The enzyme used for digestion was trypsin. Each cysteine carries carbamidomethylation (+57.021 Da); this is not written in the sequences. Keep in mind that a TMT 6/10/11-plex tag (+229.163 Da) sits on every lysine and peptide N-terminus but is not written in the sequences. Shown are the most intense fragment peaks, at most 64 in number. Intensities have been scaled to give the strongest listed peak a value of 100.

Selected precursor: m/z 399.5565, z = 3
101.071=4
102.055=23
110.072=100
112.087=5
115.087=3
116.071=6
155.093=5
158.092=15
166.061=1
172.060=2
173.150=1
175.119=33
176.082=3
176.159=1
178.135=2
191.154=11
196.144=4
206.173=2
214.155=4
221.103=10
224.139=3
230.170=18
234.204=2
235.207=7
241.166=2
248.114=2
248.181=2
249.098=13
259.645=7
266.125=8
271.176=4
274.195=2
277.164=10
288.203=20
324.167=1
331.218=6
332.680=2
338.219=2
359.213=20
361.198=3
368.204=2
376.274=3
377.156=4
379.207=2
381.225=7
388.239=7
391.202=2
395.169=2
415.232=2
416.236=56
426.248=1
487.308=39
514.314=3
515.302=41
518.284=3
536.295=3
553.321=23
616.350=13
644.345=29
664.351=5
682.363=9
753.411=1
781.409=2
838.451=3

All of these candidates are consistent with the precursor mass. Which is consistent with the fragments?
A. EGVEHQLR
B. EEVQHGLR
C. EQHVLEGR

Result: A, EGVEHQLR. Ion matches (b and y): 12 for A, 4 for B and 3 for C.

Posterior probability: 98%
Peak assignments:
* 175.12 = y1
* 288.20 = y2
* 553.32 = y4
* 277.16 = y4++
* 682.36 = y5
* 838.45 = y7
* 359.21 = b1
* 416.24 = b2
* 515.30 = b3
* 644.35 = b4
* 781.41 = b5
* 391.20 = b5++
* 158.09 = y1-NH3
* 271.18 = y2-NH3
* 536.30 = y4-NH3
* 664.35 = y5-H2O
* 332.68 = y5-H2O++
* 331.22 = a1
* 388.24 = a2
* 487.31 = a3
* 616.35 = a4
* 753.41 = a5
* 266.13 = int HQ
* 377.16 = int EHQ-H2O
* 379.21 = int HQL
* 395.17 = int EHQ
* 101.07 = Q immonium
* 102.06 = E immonium
* 110.07 = H immonium
* 112.09 = R-NH3 immonium
* 230.17 = tag ion